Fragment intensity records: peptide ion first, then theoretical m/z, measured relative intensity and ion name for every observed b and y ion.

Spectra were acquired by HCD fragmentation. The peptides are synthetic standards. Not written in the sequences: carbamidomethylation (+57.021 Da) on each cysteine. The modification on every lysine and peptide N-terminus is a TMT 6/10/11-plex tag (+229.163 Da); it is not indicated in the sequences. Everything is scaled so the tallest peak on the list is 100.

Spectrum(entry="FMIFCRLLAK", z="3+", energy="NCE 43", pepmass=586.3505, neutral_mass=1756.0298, ions=[(376.28,100,"y1+"),(447.31,73,"y2+"),(621.36,65,"b3+"),(508.28,51,"b2+"),(560.40,46,"y3+"),(768.43,40,"b4+"),(377.24,33,"b1+"),(673.48,31,"y4+"),(542.79,19,"b6++"),(690.91,18,"y9++"),(568.84,11,"y7++"),(655.87,8,"b8++")])

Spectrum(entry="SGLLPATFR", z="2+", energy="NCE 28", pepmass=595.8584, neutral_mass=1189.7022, ions=[(600.39,100,"b4+"),(175.12,57,"y1+"),(591.32,41,"y5+"),(487.31,32,"b3+"),(317.20,24,"b1+"),(869.53,21,"b7+"),(874.51,21,"y8+"),(768.48,20,"b6+"),(1016.60,18,"b8+"),(704.41,14,"y6+"),(374.22,8,"b2+"),(322.19,5,"y2+"),(817.49,3,"y7+")])

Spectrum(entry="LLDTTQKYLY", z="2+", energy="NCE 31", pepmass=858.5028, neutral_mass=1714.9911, ions=[(767.97,100,"b9++"),(711.42,84,"b8++"),(571.37,63,"b3+"),(1145.64,46,"y7+"),(629.89,43,"b7++"),(343.25,33,"b1+"),(1373.75,27,"y9+"),(1260.67,23,"y8+"),(456.34,17,"b2+"),(815.49,13,"y4+"),(901.52,11,"b6+"),(1044.59,11,"y6+"),(672.41,8,"b4+"),(773.46,8,"b5+"),(943.55,8,"y5+"),(1258.78,1,"b7+")])